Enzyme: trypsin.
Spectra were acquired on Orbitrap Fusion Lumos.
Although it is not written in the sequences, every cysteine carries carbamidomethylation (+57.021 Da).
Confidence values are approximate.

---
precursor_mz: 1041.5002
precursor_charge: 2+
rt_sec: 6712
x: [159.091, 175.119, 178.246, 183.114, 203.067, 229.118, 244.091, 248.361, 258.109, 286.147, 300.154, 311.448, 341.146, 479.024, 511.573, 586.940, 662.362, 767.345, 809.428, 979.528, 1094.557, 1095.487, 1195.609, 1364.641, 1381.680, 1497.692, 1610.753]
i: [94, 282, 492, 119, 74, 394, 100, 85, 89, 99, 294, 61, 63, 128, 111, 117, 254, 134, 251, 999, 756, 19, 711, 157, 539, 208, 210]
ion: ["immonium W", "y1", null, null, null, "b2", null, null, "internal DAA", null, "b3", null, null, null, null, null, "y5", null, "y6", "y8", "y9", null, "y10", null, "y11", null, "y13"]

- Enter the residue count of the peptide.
  Residue count: 18.

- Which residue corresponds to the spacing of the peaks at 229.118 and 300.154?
  It works out to 71.036, which fits alanine (A) (residue mass 71.037).

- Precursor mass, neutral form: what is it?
  2080.986 Da, i.e. (m/z − 1.00728) × 2.

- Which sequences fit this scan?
  LDAATNDWTDGIFSTLWR
Estimated probability: 99%

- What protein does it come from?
  AAA+ ATPase domain-containing protein (g.40553, A0A1B6F8M3, Cuerna arida), residues 2190 to 2207 (other genes whose proteins hold it: 1).